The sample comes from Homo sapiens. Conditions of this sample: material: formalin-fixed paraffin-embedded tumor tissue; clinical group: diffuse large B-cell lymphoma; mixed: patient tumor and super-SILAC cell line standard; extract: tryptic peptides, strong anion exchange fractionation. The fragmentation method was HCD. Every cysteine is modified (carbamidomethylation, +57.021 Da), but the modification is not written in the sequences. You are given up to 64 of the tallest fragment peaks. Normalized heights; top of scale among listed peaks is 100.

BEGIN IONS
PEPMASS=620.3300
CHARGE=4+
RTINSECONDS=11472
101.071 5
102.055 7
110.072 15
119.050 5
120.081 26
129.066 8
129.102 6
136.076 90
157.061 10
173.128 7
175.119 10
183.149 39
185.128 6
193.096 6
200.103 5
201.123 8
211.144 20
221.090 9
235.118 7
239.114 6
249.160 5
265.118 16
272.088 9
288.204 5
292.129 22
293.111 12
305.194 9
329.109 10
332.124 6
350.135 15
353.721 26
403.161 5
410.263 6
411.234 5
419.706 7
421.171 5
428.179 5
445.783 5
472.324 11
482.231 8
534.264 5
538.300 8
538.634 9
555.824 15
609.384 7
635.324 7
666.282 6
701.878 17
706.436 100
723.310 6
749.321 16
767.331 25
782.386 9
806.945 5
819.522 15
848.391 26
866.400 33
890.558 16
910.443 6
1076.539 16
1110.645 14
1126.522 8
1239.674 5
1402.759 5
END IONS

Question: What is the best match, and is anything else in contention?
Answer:
- SGDGVTHIVPIYEGYALPHAILR (confidence 0.90)

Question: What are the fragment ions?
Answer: 102.055 imm. E; 110.072 imm. H; 136.076 imm. Y; 173.128 int VT-CO; 175.119 y1; 183.149 int PI-CO; 185.128 int AL; 193.096 int GY-CO; 201.123 int VT; 211.144 int PI; 221.090 int GY; 235.118 int PH; 239.114 int TH; 265.118 int YE-CO; 288.204 y2; 292.129 int GYA; 293.111 int YE; 305.194 y5++; 332.124 int YEG-H2O; 350.135 int YEG; 353.721 y6++; 410.263 y7++; 421.171 int EGYA; 445.783 y8++; 472.324 y4; 538.300 y14+++; 538.634 y14+++ isotope; 555.824 y10++; 609.384 y5; 701.878 y12++; 706.436 y6; 806.945 y14++; 819.522 y7; 890.558 y8; 1110.645 y10; 1239.674 y11; 1402.759 y12

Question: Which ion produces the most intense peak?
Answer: At m/z 706.436: y6, corresponding to the last 6 residues (PHAILR), charge 1+.

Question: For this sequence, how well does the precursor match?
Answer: We calculate m/z 620.3339, so the error is -6.4 ppm.

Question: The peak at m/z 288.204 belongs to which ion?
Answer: Identity of m/z 288.204: y2 - the last 2 residues (LR), charge 1+.